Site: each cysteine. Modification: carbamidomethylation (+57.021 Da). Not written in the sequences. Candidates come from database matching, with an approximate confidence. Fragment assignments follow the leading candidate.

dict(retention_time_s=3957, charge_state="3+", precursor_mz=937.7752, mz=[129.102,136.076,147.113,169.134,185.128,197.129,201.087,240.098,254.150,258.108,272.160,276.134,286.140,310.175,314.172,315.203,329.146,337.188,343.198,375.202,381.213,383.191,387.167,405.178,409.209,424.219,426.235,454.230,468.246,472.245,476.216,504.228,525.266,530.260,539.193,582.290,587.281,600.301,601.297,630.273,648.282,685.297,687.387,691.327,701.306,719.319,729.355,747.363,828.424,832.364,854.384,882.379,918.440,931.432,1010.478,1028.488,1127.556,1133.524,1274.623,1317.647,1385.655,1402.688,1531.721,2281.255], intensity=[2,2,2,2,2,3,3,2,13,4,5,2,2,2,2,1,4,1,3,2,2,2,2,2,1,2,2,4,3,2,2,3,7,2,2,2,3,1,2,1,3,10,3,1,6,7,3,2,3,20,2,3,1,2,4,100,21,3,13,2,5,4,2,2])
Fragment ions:
y1-H2O: 129.10
imm Y: 136.08
y1: 147.11
b3: 286.14
b4-H2O: 381.21
y3: 424.22
y4: 587.28
b6: 691.33
y7: 918.44
Putative peptide: IDGLYESDSVAALQTSNESLMYYNK (very likely)
Molecular formula: C122H187N29O45S
Theoretical neutral mass: 2810.2957 Da
Intensity explained: 6%
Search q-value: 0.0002

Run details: Sample conditions: organism: Treponema phagedenis; material: cell pellet. Proteolytic enzyme: trypsin. Tandem mass spectra were obtained on Q Exactive.